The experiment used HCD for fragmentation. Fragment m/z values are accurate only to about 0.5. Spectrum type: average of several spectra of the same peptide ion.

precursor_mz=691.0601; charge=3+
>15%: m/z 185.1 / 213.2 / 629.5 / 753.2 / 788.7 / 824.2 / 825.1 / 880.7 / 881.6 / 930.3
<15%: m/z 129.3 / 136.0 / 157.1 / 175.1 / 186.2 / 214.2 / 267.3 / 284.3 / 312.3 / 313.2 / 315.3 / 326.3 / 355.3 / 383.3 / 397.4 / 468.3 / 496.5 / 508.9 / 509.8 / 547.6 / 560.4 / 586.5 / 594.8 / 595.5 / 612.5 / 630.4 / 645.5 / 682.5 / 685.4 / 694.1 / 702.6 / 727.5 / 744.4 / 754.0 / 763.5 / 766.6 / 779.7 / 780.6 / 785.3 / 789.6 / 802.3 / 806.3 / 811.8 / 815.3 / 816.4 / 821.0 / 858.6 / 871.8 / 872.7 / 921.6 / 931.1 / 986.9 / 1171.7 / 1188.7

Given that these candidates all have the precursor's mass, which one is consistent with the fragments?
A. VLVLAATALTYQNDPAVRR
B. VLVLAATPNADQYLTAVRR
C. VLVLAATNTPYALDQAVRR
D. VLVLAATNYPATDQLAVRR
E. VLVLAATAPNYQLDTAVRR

The answer is C. Matched ions (b and y): 11 for A, 11 for B, 17 for C, 12 for D and 11 for E.

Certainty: near certain
Annotation: y1 175.1; a2 185.1; b2 213.2; b3 312.3; y5++ 315.3; b5 496.5; y10++ 594.8; y5 629.5; y5 isotope 630.4; y11++ 645.5; y12++ 702.6; y13++ 753.2; y14++ 788.7; y15-H2O++ or y15-NH3++ 815.3; y15++ 824.2; y16++ 880.7; y17++ 930.3; y10-NH3 1171.7; y10 1188.7